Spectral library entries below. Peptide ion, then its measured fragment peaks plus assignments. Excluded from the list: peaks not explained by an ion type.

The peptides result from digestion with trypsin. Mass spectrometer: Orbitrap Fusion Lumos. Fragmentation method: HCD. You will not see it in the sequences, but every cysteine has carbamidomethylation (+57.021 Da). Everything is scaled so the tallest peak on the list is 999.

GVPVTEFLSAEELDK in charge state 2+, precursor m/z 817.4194
120.081 445 immonium F
129.102 753 a2
130.087 168 y1-NH3
147.113 476 y1
254.150 180 b3
262.140 274 y2
280.166 160 internal PVT-H2O
298.177 425 internal PVT
375.226 138 y3
378.168 137 internal TEF
427.221 315 internal PVTE
504.268 153 y4
574.289 217 internal PVTEF
704.350 254 y6
730.375 180 b7
739.378 601 y13++
791.381 774 y7
904.466 499 y8
1051.535 542 y9
1180.579 403 y10
1281.626 999 y11
1380.695 137 y12
How sure: 0.99

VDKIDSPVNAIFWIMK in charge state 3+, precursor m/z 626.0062
120.081 187 immonium F
129.102 173 y1-H2O
130.086 71 y1-NH3
147.113 150 y1
158.093 115 internal NA-CO
159.092 116 immonium W
169.134 71 internal PV-CO
186.088 92 internal NA
187.108 69 a2
197.129 41 internal PV
215.103 103 b2
244.130 41 internal DK
278.154 236 y2
299.172 86 internal NAI
311.172 75 internal PVN
334.156 154 internal FW
343.199 41 b3
369.196 162 b7-H2O++
378.201 404 b7++
391.238 181 y3
446.242 41 y7-NH3++
447.240 174 internal IFW
456.283 72 b4
484.757 152 b9++
518.278 45 internal AIFW
520.276 151 b10++
560.325 40 internal IFWI
571.310 99 b5
577.318 262 y4
640.331 161 b6-H2O
658.342 442 b6
724.386 999 y5
755.398 93 b7
836.457 46 b8-H2O
837.470 491 y6
854.463 273 b8
908.507 309 y7
968.507 73 b9
1005.523 62 y8-NH3
1022.549 695 y8
1039.543 168 b10
How sure: 0.99